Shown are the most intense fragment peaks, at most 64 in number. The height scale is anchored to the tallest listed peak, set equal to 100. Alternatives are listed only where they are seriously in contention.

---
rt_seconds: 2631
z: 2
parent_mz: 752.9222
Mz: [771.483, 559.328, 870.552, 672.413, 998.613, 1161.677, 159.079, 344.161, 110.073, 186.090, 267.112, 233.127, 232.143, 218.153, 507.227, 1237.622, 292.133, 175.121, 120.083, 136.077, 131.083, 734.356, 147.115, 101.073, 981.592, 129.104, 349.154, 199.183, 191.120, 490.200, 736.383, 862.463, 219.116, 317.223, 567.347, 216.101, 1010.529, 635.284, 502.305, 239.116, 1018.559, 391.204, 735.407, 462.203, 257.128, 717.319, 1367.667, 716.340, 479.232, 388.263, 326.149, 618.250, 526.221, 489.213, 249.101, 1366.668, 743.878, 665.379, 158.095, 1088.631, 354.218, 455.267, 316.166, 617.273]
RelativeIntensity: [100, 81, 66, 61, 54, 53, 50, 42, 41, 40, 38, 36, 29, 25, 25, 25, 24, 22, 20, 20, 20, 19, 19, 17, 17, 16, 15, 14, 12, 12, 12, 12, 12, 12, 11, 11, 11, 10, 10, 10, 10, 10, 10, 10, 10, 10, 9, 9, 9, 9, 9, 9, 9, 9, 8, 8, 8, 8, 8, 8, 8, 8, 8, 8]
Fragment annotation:
147.115: y1 +K
218.153: y2 +A
317.223: y3 +V
388.263: y4 +A
502.305: y5 +N
559.328: y6 +G
672.413: y7 +I
771.483: y8 +V
870.552: y9 +V
998.613: y10 +Q
1161.677: y11 +Y
159.079: b2 +SA
216.101: b3 +G
344.161: b4 +Q
507.227: b5 +Y
635.284: b6 +Q
734.356: b7 +V
129.104: y1-H2O
981.592: y10-NH3
326.149: b4-H2O
489.213: b5-H2O
490.200: b5-NH3
617.273: b6-H2O
716.340: b7-H2O
131.083: a2
316.166: a4
479.232: a5
158.095: internal GQ-CO
186.090: internal GQ
257.128: internal AGQ
292.133: internal QY
349.154: internal GQY
391.204: internal YQV
101.073: Imm-Q
136.077: Imm-Y
Interpretation: SAGQYQVVIGNAVAK
Certainty: 0.99
Mods: none
Elemental formula: C66H109N19O21
Calculated monoisotopic mass: 1503.8045 Da
Explained intensity: 68%
Backbone bonds with an ion: 13 of 14

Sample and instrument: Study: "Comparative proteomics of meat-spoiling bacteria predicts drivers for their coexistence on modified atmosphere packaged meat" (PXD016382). Recorded for this sample: material: bacterial cells; medium: meat simulation medium; time: exponential growth phase. The digest was prepared with trypsin. MS/MS on Q Exactive HF-X, fragmentation by HCD.